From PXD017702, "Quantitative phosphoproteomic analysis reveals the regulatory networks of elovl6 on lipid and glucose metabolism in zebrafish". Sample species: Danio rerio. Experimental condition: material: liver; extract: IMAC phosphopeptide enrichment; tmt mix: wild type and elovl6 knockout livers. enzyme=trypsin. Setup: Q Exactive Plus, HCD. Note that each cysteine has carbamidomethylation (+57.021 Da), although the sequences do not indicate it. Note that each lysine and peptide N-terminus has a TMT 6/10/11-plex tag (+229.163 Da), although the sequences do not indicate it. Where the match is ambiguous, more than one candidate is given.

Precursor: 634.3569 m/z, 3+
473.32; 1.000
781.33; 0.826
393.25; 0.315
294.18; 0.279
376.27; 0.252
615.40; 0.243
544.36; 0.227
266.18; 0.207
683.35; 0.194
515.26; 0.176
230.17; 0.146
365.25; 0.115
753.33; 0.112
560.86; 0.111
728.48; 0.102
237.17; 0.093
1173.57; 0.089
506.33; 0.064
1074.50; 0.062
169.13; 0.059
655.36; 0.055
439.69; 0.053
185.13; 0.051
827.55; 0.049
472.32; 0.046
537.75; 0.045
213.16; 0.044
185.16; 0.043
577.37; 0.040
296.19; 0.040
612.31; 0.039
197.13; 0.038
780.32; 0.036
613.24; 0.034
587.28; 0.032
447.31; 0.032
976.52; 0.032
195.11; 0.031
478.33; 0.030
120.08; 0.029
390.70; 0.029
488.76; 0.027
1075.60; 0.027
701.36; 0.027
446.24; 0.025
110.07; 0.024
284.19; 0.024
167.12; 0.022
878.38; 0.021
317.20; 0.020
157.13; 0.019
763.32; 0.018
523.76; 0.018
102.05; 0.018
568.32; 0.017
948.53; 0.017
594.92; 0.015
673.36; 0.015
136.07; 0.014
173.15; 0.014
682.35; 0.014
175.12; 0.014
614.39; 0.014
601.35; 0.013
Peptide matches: {"SES(+79.97)PAPPVVIAAPK": "99%"}
PTMs: phosphorylation on S3 | Elemental formula: C78[13C]8H144N17[15N]2O26P | Mass error: +0.6 ppm | Species: Danio rerio | Observed mass: 1900.049 Da
Identified fragments:
473.32; 1.000 = y2
781.33; 0.826 = b5
393.25; 0.315 = PPVV internal
294.18; 0.279 = PPV internal
376.27; 0.252 = y1
615.40; 0.243 = y4
544.36; 0.227 = y3
266.18; 0.207 = unknown
683.35; 0.194 = b5-H3PO4
515.26; 0.176 = b3-H3PO4
230.17; 0.146 = cleaved tag
365.25; 0.115 = unknown
753.33; 0.112 = a5
560.86; 0.111 = y9^2
728.48; 0.102 = y5
237.17; 0.093 = y2^2
1173.57; 0.089 = b9
506.33; 0.064 = PPVVI internal
1074.50; 0.062 = b8
169.13; 0.059 = PV-CO internal
655.36; 0.055 = unknown
439.69; 0.053 = unknown
185.13; 0.051 = IA internal
827.55; 0.049 = y6
472.32; 0.046 = unknown
537.75; 0.045 = unknown
213.16; 0.044 = VI internal
185.16; 0.043 = VI-CO internal
577.37; 0.040 = PPVVIA internal
296.19; 0.040 = PVV internal
612.31; 0.039 = b4-H3PO4
197.13; 0.038 = PV internal
780.32; 0.036 = unknown
613.24; 0.034 = b3
587.28; 0.032 = unknown
447.31; 0.032 = unknown
976.52; 0.032 = b8-H3PO4
195.11; 0.031 = PP internal
478.33; 0.030 = unknown
120.08; 0.029 = unknown
390.70; 0.029 = unknown
488.76; 0.027 = unknown
1075.60; 0.027 = unknown
701.36; 0.027 = unknown
446.24; 0.025 = b2
110.07; 0.024 = unknown
284.19; 0.024 = VIA internal
167.12; 0.022 = PP-CO internal
878.38; 0.021 = b6
317.20; 0.020 = b1
157.13; 0.019 = IA-CO internal
763.32; 0.018 = b5-H2O
523.76; 0.018 = unknown
102.05; 0.018 = imm(E)
568.32; 0.017 = unknown
948.53; 0.017 = unknown
594.92; 0.015 = unknown
673.36; 0.015 = unknown
136.07; 0.014 = unknown
173.15; 0.014 = unknown
682.35; 0.014 = unknown
175.12; 0.014 = unknown
614.39; 0.014 = unknown
601.35; 0.013 = unknown